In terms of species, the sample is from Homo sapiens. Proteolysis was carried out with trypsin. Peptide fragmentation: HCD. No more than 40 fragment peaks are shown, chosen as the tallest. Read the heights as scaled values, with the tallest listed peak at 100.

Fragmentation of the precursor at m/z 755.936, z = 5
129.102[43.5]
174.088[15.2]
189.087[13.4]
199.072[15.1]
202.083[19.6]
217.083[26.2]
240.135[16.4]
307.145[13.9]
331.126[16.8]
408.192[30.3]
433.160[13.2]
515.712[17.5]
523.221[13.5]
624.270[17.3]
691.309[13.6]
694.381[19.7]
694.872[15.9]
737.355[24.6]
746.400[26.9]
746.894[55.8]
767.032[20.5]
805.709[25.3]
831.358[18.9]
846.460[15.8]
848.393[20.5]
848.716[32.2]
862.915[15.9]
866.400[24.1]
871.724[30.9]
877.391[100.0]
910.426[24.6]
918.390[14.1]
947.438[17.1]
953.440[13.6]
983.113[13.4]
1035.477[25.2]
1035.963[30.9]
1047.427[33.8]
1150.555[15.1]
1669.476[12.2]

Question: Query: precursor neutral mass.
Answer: The value is 3774.644 Da, the product of (m/z − 1.00728) and 5.

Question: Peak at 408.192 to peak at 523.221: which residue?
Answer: The distance between the peaks is 115.029, which fits the residue mass of aspartate (D), 115.027.

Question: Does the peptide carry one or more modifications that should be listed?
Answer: Yes, namely carbamidomethylation on C31.

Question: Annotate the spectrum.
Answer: {"877.391": "y22(3+)", "129.102": "y1-18", "1047.427": "b9", "408.192": "y3", "217.083": "int SE", "1035.477": "y17(2+)", "910.426": "y23(3+)", "737.355": "y6", "866.400": "y7", "767.032": "y19(3+)", "848.393": "y21(3+)", "202.083": "b2", "831.358": "b7", "515.712": "b9-17(2+)", "624.270": "y5", "331.126": "b3", "862.915": "y14(2+)", "174.088": "a2", "199.072": "int SE-18", "918.390": "b8", "307.145": "y2", "953.440": "y24(3+)", "523.221": "y4", "189.087": "int SE-28", "433.160": "int SEDT"}

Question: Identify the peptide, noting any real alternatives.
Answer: NSEKEQDSEVSEDTKSEEKETEENKELTDTC(+57.02)K
Chance of being right: 99%

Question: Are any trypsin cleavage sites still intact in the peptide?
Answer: Missed cleavage count: 4; located after K4, K15, K19 and K25.

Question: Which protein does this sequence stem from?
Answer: SWI/SNF complex subunit SMARCC1 (SMARCC1, Q92922), residues 815 to 846.

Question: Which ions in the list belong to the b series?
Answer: b2, b3, b7, b8 and b9.

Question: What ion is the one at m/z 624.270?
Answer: Assignment for m/z 624.270: y5, i.e. the last 5 residues (TDTCK), charge 1+.